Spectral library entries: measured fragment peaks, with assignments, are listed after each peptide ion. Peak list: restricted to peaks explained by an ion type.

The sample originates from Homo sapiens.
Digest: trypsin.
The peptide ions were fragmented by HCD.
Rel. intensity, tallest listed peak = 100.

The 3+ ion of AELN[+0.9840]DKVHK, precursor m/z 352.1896
110.071 23 imm. H
129.102 73 y_1-H2O
130.086 31 y_1-NH3
147.113 37 y_1
173.092 100 a_2
201.087 38 b_2
201.123 11 internal-LN[+0.9840]-CO
229.118 12 internal-LN[+0.9840]
237.134 17 internal-VH
244.129 10 internal-DK
266.160 33 y_2-H2O
284.171 52 y_2
304.679 18 y_5-H2O^2+
313.684 20 y_5^2+
344.146 7 internal-LN[+0.9840]D
359.157 8 internal-N[+0.9840]DK
362.195 10 y_6-H2O^2+
365.231 10 y_3-H2O
371.197 36 y_6^2+
383.239 23 y_3
427.738 20 y_7^2+
483.254 19 y_8-H2O^2+
511.334 18 y_4
Confidence: 0.99